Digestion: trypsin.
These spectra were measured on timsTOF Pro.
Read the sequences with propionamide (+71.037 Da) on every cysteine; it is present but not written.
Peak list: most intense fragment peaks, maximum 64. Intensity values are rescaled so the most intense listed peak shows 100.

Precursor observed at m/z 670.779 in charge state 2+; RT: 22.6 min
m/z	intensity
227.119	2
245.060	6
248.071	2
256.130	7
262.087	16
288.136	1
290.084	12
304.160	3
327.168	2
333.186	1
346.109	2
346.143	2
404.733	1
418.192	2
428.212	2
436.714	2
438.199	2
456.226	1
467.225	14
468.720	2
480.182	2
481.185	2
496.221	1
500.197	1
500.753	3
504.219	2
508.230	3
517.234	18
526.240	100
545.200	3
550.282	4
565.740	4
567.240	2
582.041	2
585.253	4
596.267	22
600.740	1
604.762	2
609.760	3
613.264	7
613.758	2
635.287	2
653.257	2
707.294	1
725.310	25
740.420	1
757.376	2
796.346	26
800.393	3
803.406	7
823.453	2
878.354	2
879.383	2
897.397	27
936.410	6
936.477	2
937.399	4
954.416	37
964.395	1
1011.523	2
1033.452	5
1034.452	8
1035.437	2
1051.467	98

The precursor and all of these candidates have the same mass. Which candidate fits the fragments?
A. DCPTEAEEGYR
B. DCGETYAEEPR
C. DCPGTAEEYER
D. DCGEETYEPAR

The answer is DCPGTAEEYER, option C. Ion types: b and y; matched: 5 for A, 4 for B, 12 for C and 4 for D.

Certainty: 99%
Assignments:
256.130,int. PGT
262.087,a2
290.084,b2
304.160,y2
327.168,int. PGTA
467.225,y3
517.234,y9-H2O++
526.240,y9++
545.200,b5
585.253,int. PGTAEE
596.267,y4
613.264,y10++
707.294,y5-H2O
725.310,y5
796.346,y6
879.383,y7-H2O
897.397,y7
936.410,y8-H2O
937.399,y8-NH3
954.416,y8
1033.452,y9-H2O
1034.452,y9-NH3
1051.467,y9